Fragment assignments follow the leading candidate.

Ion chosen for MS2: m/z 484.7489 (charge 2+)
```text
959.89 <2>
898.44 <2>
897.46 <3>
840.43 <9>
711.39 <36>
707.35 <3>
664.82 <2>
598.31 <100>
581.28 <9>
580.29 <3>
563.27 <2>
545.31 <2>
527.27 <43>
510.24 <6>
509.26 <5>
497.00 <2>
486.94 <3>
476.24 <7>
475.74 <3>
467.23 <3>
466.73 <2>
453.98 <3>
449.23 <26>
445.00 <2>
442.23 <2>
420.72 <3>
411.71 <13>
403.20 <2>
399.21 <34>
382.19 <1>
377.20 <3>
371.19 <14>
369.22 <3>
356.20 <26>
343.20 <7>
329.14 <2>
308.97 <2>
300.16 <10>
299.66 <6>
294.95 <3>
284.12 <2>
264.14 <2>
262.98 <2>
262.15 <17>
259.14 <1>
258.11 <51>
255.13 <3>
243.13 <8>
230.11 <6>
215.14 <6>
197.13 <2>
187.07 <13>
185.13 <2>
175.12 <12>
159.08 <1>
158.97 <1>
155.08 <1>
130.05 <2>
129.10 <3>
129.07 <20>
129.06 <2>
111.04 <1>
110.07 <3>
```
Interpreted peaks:
y1 175.12
y2 262.15
y3 399.21
y4 527.27
y4++ 264.14
y5 598.31
y5++ 299.66
y6 711.39
y6++ 356.20
y7 840.43
y7++ 420.72
y8 897.46
y8++ 449.23
b2 129.07
b3 258.11
b4 371.19
b5 442.23
b7 707.35
y3-NH3 382.19
y4-H2O 509.26
y4-NH3 510.24
y4-H2O++ 255.13
y5-H2O 580.29
y5-NH3 581.28
y7-H2O++ 411.71
a3 230.11
a4 343.20
parent-H2O++ 475.74
parent-NH3++ 476.24
internal-GE-CO 159.08
internal-LA 185.13
internal-GE 187.07
internal-EL-CO 215.14
internal-EL 243.13
internal-GEL 300.16
imm(H) 110.07
Possible sequences:
  AGELAQHSR (0.99)
Modified residues: none; Precursor error: -0.3 ppm; Bonds covered: 8 of 8; Protein: Zinc finger protein 581 (ZNF581, Q9P0T4); Protein positions: 157-165; Observed mass: 967.483 Da; Order taken from the database: none

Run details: Organism(s): Homo sapiens. Fragmentation method: HCD.